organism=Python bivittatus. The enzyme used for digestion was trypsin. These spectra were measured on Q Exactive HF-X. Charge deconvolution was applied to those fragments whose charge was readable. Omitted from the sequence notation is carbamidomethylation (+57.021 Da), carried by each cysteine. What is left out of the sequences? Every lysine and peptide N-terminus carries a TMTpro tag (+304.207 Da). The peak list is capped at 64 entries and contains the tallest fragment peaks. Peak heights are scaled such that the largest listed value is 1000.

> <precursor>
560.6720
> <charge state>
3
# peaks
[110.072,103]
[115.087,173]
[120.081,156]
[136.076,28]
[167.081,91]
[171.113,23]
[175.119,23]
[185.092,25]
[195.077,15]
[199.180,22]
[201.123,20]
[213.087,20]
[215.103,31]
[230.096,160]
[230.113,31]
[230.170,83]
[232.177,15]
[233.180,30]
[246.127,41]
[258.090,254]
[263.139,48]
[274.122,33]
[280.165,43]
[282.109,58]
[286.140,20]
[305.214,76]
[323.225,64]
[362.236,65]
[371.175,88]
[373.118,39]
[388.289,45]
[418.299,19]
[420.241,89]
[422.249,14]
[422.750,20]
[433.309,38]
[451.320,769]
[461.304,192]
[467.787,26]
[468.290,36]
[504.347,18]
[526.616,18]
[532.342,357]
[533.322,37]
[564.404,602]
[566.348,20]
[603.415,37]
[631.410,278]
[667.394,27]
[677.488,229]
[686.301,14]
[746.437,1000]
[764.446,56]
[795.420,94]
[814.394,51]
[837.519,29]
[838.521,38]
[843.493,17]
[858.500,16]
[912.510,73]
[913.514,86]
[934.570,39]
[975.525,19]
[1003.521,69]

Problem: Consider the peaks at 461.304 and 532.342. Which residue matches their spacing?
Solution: That is a gap of 71.038, so it matches alanine (A) (residue mass 71.037).

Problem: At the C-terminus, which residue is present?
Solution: K, lysine.

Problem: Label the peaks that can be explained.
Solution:
171.113  int VA
185.092  int DP-CO
213.087  int DP
215.103  int VD
230.096  int PC-CO
246.127  int CL-CO
258.090  int PC
274.122  int CL
286.140  int AVD
305.214  tag ion
362.236  b(1)
371.175  int PCL
373.118  int DPC
433.309  a(2)
451.320  y(1)
461.304  b(2)
467.787  y(5)²⁺
504.347  a(3)
532.342  b(3)
564.404  y(2)
603.415  a(4)
631.410  b(4)
677.488  y(3)
746.437  b(5)
837.519  y(4)
843.493  b(6)
934.570  y(5)
975.525  a(7)
1003.521  b(7)

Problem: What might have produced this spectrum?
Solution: GVAVDPCLIK (high)

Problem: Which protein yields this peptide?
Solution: Dynamin-like GTPase OPA1, mitochondrial (OPA1, A0A9F5N2A1), residues 649 to 658.

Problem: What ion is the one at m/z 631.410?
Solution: Identity of m/z 631.410: b(4) - the first 4 residues (GVAV), charge 1+.

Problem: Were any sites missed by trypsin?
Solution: No.

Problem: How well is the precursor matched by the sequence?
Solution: The theoretical m/z is 560.6718, which gives an error of +0.3 ppm.